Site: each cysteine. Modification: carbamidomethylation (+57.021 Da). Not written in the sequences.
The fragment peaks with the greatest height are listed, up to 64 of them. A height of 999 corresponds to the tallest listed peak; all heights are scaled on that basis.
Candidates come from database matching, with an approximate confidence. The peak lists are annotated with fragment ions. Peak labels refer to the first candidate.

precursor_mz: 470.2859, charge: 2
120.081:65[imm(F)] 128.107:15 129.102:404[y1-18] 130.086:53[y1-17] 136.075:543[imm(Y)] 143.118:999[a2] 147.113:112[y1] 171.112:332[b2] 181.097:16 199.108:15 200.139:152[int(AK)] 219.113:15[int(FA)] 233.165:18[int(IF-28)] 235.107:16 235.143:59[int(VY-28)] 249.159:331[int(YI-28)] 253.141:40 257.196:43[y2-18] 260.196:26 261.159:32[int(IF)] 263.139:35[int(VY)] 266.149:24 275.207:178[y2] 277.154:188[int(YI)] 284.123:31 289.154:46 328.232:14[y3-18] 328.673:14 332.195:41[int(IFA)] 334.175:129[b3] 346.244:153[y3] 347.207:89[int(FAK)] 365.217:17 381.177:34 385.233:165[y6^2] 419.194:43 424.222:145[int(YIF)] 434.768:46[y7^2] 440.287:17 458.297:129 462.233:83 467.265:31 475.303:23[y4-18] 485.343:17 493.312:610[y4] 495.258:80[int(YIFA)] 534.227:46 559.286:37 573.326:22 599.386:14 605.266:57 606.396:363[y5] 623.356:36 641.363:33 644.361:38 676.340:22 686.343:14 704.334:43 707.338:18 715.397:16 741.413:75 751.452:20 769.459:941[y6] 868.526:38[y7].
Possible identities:
* AVYIFAKK: confident, 99%
Monoisotopic mass: 938.5589 Da
Share of listed intensity explained: 85%
Neutral mass: 938.557 Da
Order taken from the database: none

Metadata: Species sampled: Homo sapiens. Peptides were generated by digestion with trypsin. Fragmentation mode: HCD.